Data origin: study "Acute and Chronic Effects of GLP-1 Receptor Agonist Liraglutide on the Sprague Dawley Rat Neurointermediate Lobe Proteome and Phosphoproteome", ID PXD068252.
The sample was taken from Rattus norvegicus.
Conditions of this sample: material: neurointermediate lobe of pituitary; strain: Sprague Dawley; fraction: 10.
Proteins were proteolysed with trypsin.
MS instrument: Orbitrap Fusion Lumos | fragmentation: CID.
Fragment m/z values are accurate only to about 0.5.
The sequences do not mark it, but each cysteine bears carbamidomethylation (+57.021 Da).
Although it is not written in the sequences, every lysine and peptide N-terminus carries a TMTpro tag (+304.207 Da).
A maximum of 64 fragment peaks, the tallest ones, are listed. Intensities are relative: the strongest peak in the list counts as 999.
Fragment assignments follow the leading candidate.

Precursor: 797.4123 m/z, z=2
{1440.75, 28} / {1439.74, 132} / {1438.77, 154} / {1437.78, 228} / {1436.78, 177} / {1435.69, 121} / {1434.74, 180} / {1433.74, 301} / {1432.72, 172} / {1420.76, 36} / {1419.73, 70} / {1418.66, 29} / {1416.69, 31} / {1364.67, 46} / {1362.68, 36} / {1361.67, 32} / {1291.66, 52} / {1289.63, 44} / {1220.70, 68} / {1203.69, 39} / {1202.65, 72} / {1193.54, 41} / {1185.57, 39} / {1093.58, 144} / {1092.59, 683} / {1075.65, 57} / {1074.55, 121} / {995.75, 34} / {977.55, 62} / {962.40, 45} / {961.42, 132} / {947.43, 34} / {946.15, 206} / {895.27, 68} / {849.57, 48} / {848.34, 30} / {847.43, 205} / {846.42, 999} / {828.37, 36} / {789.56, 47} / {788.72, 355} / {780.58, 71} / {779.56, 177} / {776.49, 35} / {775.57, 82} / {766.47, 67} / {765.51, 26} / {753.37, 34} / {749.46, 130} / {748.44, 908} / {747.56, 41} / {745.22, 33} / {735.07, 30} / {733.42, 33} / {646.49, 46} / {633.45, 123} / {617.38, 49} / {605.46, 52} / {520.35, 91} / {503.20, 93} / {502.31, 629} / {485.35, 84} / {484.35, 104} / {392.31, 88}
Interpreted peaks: 502.31 is y(4), 617.38 is y(5) +D, 846.42 is y(7) +TQ, 961.42 is y(8) +D, 1074.55 is y(9) +L, 392.31 is b(1) +S, 520.35 is b(2) +Q, 633.45 is b(3) +L, 748.44 is b(4) +D, 849.57 is b(5) +T, 977.55 is b(6) +Q, 1092.59 is b(7) +D, 1220.70 is b(8) +Q, 1291.66 is b(9) +A, 1419.73 is b(10) +Q, 484.35 is y(4)-H2O, 828.37 is y(7)-H2O, 1185.57 is y(10)-NH3, 605.46 is a(3), 788.72 is prec-H2O^2+, 503.20 is y(4) 13C, 749.46 is b(4) 13C, 847.43 is y(7) 13C, 962.40 is y(8) 13C, 1093.58 is b(7) 13C, 1420.76 is b(10) 13C
Proposed sequence: SQLDTQDQAQR 99%
Modifications: only the fixed ones
Formula: C58[13C]7H109N19[15N]2O25
Precursor mass error: +1.3 ppm
Matched intensity: 63%
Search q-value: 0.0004
From protein: Probable arginine--tRNA ligase, mitochondrial (Rars2, B0BNA3)
Species: Rattus norvegicus